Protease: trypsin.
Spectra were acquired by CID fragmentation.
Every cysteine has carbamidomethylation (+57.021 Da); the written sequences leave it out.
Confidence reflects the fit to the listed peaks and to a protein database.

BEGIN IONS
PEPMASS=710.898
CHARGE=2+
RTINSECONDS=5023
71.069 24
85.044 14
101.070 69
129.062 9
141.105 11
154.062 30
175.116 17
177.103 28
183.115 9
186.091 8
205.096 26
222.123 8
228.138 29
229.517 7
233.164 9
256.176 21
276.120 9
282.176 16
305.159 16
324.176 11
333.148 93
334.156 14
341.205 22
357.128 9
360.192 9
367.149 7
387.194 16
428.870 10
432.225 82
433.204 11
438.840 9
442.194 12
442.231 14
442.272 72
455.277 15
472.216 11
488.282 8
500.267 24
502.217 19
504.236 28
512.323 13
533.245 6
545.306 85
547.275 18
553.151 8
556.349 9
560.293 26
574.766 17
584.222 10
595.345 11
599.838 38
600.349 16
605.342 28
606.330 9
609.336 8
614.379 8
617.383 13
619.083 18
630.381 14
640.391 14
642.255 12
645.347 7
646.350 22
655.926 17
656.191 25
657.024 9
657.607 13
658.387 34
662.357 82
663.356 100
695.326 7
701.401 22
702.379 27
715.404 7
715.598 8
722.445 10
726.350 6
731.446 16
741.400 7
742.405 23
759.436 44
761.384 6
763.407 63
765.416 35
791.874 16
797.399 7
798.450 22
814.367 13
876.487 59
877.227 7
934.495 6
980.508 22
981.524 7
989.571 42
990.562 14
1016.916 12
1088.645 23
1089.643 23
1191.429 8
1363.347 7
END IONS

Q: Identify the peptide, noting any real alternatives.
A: GFQVLLTGYPAVR
Match probability: 0.99

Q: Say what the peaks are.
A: 333.15 b_3, 545.31 b_5, 662.36 y_6, 432.23 b_4, 442.27 y_4, 101.07 imm(Q), 763.41 y_7, 876.49 y_8, 759.44 b_7, 989.57 y_9, 599.84 y_11-H2O++, 658.39 b_6, 177.10 a_2, 605.34 y_5, 702.38 p-NH3++, 205.10 b_2, 1089.64 y_10 13C, 742.41 b_7-NH3, 1088.65 y_10, 798.45 b_8-H2O, 256.18 y_2-H2O, 175.12 y_1, 731.45 a_7, 305.16 a_3, 488.28 int(FQVL)

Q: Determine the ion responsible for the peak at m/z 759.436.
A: The identity of the m/z 759.436 peak is b_7: the first 7 residues (GFQVLLT), charge 1+.

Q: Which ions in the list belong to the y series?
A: y1, y4, y5, y6, y7, y8, y9 and y10.